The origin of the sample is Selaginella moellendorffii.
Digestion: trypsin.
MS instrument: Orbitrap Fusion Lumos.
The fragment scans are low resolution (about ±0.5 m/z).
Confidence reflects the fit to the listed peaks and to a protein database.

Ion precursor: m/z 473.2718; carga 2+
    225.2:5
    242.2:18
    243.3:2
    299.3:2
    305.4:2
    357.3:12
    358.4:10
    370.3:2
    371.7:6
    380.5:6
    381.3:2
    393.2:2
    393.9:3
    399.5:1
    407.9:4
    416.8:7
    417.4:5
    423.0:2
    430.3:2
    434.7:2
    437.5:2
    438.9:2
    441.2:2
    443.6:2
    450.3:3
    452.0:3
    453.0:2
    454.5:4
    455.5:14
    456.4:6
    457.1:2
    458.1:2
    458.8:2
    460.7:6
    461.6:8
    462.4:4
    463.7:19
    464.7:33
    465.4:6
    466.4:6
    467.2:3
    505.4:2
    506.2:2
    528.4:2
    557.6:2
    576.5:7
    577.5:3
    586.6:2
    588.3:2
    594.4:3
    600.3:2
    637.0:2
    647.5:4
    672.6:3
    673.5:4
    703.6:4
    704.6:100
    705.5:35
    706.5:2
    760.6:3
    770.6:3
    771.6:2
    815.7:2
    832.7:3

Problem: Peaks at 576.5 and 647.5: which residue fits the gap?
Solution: Gap of 71.0 observed, consistent with residue mass 71.0 for alanine (A).

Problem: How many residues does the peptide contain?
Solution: It contains 10 residues.

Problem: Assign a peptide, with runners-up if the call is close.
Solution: IQGAASISAK (very strong)

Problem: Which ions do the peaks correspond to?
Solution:
- y5, 505.4
- y6 +A, 576.5
- y7 +A, 647.5
- y8 +G, 704.6
- y9 +Q, 832.7
- b2 +IQ, 242.2
- b2-NH3, 225.2
- precursor-H2O²⁺, 464.7
- y6 iso1, 577.5
- y8 iso1, 705.5